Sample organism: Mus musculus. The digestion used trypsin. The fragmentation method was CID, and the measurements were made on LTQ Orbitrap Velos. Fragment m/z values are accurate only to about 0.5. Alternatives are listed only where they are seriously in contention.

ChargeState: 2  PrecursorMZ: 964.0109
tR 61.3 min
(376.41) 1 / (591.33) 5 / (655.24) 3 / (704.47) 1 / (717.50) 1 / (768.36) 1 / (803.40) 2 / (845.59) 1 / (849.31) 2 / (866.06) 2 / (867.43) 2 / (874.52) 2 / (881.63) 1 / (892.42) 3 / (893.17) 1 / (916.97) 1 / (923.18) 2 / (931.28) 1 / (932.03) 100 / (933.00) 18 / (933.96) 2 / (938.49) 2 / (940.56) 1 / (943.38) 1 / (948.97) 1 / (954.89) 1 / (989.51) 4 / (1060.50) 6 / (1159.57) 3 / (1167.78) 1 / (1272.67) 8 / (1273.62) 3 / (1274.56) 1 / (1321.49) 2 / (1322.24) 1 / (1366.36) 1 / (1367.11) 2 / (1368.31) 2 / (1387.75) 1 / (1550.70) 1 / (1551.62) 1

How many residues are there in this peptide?
The peptide has 12 residues.

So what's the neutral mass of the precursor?
Result 1926.007 Da; calc: (m/z − 1.00728) × 2.

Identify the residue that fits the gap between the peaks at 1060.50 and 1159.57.
Observed difference: 99.07. Matching residue: valine (V). Residue mass: 99.07.

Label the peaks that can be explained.
m/z 989.51: y6
m/z 1060.50: y7 +A
m/z 1159.57: y8 +V
m/z 1272.67: y9 +L
m/z 655.24: b3 +[TMT6plex]-M[Oxidation]YD
m/z 867.43: b5 +LV
m/z 938.49: b6 +A
m/z 849.31: b5-H2O
m/z 1273.62: y9 isotope

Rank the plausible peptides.
- [TMT6plex]-M[Oxidation]YDLVAGSQC[Nethylmaleimide]LK[TMT6plex] (firm, 99%)

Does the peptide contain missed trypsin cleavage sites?
No missed sites.

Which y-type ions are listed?
y6, y7, y8 and y9.